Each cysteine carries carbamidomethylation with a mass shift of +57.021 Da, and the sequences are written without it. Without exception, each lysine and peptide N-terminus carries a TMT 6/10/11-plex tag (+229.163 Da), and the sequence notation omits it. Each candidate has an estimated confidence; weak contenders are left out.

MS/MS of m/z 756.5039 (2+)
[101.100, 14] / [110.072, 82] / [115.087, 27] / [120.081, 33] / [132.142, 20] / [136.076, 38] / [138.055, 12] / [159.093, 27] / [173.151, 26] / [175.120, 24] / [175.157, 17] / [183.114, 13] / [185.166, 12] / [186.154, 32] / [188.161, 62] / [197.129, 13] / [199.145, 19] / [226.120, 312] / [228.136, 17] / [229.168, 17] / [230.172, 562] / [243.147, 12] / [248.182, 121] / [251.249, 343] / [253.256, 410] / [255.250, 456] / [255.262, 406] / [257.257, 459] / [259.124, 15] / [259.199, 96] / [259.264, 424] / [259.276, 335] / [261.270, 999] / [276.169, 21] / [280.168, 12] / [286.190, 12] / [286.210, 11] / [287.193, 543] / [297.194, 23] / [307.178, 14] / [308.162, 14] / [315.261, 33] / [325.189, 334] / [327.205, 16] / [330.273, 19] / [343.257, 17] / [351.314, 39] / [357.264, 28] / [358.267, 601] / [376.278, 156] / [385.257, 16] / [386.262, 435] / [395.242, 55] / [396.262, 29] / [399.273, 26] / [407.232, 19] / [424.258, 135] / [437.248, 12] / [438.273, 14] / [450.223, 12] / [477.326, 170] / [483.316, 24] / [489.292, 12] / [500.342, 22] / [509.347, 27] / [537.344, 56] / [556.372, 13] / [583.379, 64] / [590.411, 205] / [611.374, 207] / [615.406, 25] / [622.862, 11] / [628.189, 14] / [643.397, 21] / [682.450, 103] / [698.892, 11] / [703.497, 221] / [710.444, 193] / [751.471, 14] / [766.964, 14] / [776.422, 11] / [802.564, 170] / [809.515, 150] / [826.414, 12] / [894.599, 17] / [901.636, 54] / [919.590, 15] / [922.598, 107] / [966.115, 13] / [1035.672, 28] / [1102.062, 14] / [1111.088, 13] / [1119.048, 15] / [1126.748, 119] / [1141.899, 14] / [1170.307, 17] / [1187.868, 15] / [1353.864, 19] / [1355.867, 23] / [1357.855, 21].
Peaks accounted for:
- tag ion, 230.172
- a1, 259.199
- b1, 287.193
- int(VPQ), 325.189
- int(QVV), 327.205
- a2, 358.267
- y1, 376.278
- b2, 386.262
- int(VPQV), 424.258
- y2, 477.326
- b3, 483.316
- int(PQVVL), 537.344
- a4, 583.379
- y3, 590.411
- b4, 611.374
- a5, 682.450
- y4, 703.497
- b5, 710.444
- y5, 802.564
- b6, 809.515
- a7, 894.599
- y6, 901.636
- b7, 922.598
- y8, 1126.748
First choice: GVPQVVLLTK (confidence 99%)
Modified residues: only the fixed ones
Theoretical neutral mass: 1510.9852 Da
Precursor error: +5.3 ppm
Share of listed intensity explained: 46%
Cleavages seen: 9 of 9
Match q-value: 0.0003
Precursor neutral mass: 1510.993 Da

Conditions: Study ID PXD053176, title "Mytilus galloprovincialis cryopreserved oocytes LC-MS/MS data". Sample origin: Mytilus galloprovincialis. Conditions of this sample: material: oocytes; multiplexed conditions: seawater control, DMSO 1.5 M, ethylene glycol 1.5 M, each cryoprotectant with flash freezing or monitored slow freezing; fraction: 8. Enzymatic digestion was performed using trypsin. What were the spectra measured on? LTQ Orbitrap Elite.